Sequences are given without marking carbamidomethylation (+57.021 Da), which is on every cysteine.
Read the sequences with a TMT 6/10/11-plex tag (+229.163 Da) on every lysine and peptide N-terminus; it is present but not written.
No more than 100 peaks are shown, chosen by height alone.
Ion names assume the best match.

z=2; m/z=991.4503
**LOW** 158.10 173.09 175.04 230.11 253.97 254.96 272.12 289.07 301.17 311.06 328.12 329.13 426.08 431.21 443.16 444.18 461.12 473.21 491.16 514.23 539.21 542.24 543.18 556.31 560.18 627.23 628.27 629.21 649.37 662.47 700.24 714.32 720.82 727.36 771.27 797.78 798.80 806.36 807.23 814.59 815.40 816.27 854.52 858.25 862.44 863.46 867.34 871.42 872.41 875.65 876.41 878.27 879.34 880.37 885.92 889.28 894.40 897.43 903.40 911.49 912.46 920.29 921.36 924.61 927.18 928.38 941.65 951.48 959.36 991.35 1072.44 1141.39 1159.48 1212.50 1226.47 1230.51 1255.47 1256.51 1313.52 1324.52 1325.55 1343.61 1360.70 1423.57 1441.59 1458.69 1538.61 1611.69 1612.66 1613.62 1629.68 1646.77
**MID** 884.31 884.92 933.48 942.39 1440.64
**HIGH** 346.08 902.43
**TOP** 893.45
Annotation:
mz,ion
175.04,y1
272.12,y2-NH3
329.13,y3-NH3
346.08,y3
443.16,y4-H2O
461.12,y4
473.21,b2
542.24,y5-H2O
556.31,b3-H2O
560.18,y5
627.23,b4-H2O
629.21,y6-H3PO4
700.24,y7-H3PO4
714.32,b5-H3PO4
771.27,y8-H3PO4
858.25,y9-H3PO4
928.38,b7-H3PO4
942.39,precursor-H3PO4²⁺
959.36,y10-H3PO4
1072.44,y11-H3PO4
1324.52,b11-H3PO4
1325.55,b11-H3PO4+i
1423.57,b12-H3PO4
1538.61,b13-H3PO4
Candidates:
- SRTAS[Phospho]LTSAAS[Phospho]VDGNR (about even, 40%)
- SRT[Phospho]ASLTSAAS[Phospho]VDGNR (less likely, 30%)
- S[Phospho]RTASLTSAAS[Phospho]VDGNR (less likely, 25%)
Source protein: Protein NDRG2 (NDRG2, Q9UN36); Position in protein: 328-343; Protein's organism: Homo sapiens

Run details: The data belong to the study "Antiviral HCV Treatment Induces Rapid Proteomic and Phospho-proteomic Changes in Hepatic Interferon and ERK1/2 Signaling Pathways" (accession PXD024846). The sample derives from Homo sapiens. Sample details: material: liver biopsy; clinical group: chronic hepatitis C virus infection; treatment: before and after direct-acting antiviral therapy mixed in TMT plex. Instrument = Orbitrap Fusion. Low-resolution MS/MS; allow 0.5 m/z on fragment masses.